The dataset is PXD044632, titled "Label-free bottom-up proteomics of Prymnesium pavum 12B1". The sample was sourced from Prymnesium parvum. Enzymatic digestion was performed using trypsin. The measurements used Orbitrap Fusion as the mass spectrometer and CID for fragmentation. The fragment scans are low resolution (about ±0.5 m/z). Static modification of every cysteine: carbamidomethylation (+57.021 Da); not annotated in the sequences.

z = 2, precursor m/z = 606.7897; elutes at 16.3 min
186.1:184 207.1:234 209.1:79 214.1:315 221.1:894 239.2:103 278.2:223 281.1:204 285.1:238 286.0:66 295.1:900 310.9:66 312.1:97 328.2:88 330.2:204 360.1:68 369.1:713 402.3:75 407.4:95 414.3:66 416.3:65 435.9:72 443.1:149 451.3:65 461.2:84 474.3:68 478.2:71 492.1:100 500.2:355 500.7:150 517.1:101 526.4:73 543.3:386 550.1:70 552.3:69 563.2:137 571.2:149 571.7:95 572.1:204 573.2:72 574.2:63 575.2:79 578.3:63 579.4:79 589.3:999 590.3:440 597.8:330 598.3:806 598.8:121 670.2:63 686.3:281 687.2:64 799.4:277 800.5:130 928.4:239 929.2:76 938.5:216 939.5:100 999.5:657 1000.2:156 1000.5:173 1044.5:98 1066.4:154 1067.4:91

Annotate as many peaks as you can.
526.4: y4, 686.3: y5 +C, 799.4: y6 +L, 928.4: y7 +E, 999.5: y8 +A, 500.2: y8 2+, 214.1: b2 +NV, 285.1: b3 +A, 414.3: b4 +E, 938.5: b8, 1066.4: b9 +Q, 186.1: a2, 597.8: parent-H2O 2+, 800.5: y6 iso1, 929.2: y7 iso1, 939.5: b8 iso1, 1067.4: b9 iso1

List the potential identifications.
NVAELCNHQK
Estimated probability: 99%